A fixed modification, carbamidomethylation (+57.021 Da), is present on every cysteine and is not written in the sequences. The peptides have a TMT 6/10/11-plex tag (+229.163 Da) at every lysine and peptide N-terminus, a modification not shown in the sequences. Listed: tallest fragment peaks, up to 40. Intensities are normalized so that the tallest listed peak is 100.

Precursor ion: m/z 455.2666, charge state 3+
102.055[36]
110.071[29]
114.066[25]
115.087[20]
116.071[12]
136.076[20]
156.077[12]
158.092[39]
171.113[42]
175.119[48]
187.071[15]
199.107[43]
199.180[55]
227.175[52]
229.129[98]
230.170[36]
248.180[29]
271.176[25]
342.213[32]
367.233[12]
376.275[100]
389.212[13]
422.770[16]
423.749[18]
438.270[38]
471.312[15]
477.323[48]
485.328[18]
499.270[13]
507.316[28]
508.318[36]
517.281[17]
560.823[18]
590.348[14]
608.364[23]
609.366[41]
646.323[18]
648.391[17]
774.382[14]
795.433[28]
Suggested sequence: DATEQLTK
Match probability: 99%
Lower-ranked matches: n/a
Modified residues: only the fixed ones; Molecular formula: C53[13C]8H104N12[15N]2O20; Error: +1.4 ppm; Matched intensity: 23%; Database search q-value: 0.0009
Matched peaks:
102.055[36] (immonium E)
110.071[29] (unknown)
114.066[25] (unknown)
115.087[20] (unknown)
116.071[12] (unknown)
136.076[20] (unknown)
156.077[12] (unknown)
158.092[39] (unknown)
171.113[42] (unknown)
175.119[48] (unknown)
187.071[15] (unknown)
199.107[43] (unknown)
199.180[55] (unknown)
227.175[52] (unknown)
229.129[98] (unknown)
230.170[36] (intact tag)
248.180[29] (unknown)
271.176[25] (unknown)
342.213[32] (unknown)
367.233[12] (unknown)
376.275[100] (y1)
389.212[13] (unknown)
422.770[16] (unknown)
423.749[18] (unknown)
438.270[38] (unknown)
471.312[15] (unknown)
477.323[48] (y2)
485.328[18] (unknown)
499.270[13] (b3-H2O)
507.316[28] (unknown)
508.318[36] (unknown)
517.281[17] (b3)
560.823[18] (unknown)
590.348[14] (unknown)
608.364[23] (unknown)
609.366[41] (unknown)
646.323[18] (b4)
648.391[17] (unknown)
774.382[14] (b5)
795.433[28] (unknown)

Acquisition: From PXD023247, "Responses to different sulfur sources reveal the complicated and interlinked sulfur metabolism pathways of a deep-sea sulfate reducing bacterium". Species of origin: Oceanidesulfovibrio marinus. Conditions of this sample: run type: fraction series; strain: CS1; material: cells. The protease here was trypsin. Acquisition details: instrument Q Exactive Plus, fragmentation HCD.